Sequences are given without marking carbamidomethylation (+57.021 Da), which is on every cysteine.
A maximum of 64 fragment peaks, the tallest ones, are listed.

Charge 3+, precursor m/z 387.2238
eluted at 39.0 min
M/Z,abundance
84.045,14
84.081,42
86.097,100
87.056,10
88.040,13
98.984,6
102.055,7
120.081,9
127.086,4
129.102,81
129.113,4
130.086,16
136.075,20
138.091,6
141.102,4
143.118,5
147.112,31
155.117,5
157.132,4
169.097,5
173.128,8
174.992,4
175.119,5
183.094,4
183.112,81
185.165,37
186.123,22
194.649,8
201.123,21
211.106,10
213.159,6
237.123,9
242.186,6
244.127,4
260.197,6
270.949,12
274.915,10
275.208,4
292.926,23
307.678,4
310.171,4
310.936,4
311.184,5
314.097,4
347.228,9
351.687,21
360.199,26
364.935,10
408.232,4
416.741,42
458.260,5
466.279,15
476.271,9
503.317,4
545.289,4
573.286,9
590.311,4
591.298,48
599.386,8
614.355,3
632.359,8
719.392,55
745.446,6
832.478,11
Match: EVVIKDESIK
Confidence in the match: very high
Modified residues: none; Bond coverage: 8 of 9; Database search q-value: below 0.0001; Protein: Pyruvate carboxylase (BATR1942_05205, A0ABM5LVT0); Protein positions: 1055-1064; Organism: Bacillus atrophaeus; Order taken from the database: E1-V2
Fragment matches:
mz,ion
86.097,L/I immonium
129.102,y1-H2O
719.392,y6
591.298,y5
416.741,y7++
84.081,K-NH3 immonium
185.165,VI-CO internal
147.112,y1
360.199,y6++
351.687,y6-NH3++
201.123,a2
130.086,y1-NH3
466.279,y8++
84.045,E-H2O immonium
88.040,D immonium
832.478,y7
211.106,b2-H2O
347.228,y3
476.271,y4
573.286,y5-H2O
102.055,a1
213.159,VI internal
260.197,y2
242.186,y2-H2O
458.260,y4-H2O
311.184,y8+++
408.232,y7-NH3++
244.127,KD internal

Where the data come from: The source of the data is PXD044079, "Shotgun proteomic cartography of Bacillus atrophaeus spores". The sample comes from Bacillus atrophaeus ATCC 9372. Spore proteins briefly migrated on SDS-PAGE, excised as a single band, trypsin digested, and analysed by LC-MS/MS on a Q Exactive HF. Conditions of this sample: strain: ATCC 9372; material: spores; extract: SDS-PAGE single band, trypsin digest. Digestion: trypsin. MS used: Q Exactive HF.